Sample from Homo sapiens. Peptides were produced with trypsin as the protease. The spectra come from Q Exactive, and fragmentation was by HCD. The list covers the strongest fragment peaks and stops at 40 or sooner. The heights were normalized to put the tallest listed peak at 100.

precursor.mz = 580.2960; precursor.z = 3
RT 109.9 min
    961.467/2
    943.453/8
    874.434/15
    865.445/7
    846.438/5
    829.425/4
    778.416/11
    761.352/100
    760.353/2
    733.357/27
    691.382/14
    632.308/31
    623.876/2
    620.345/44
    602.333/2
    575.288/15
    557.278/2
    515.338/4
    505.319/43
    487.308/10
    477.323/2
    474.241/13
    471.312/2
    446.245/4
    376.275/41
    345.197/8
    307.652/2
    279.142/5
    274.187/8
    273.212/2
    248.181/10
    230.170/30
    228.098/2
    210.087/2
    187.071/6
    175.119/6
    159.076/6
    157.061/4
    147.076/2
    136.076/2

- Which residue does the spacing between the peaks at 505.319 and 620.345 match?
  Gap 115.026: aspartate (D), residue mass 115.027.

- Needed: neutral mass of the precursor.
  The value is 1737.866 Da, the product of (m/z − 1.00728) and 3.

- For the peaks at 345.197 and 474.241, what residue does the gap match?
  Gap of 129.044 observed, consistent with residue mass 129.043 for glutamate (E).

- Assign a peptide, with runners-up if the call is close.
  * [TMT6plex]-DETGELSSADEK[TMT6plex], probability 99%

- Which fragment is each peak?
  159.076 int(TG), 187.071 int(GE), 230.170 cleaved tag, 345.197 b1, 376.275 y1, 446.245 a2, 474.241 b2, 487.308 y2-H2O, 505.319 y2, 557.278 b3-H2O, 575.288 b3, 602.333 y3-H2O, 620.345 y3, 632.308 b4, 691.382 y4, 733.357 a5, 761.352 b5, 778.416 y5, 846.438 a6, 865.445 y6, 874.434 b6, 943.453 b7-H2O, 961.467 b7

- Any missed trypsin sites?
  No.

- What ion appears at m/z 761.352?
  The ion b5 gives the peak at m/z 761.352; it corresponds to the first 5 residues (DETGE), charge 1+.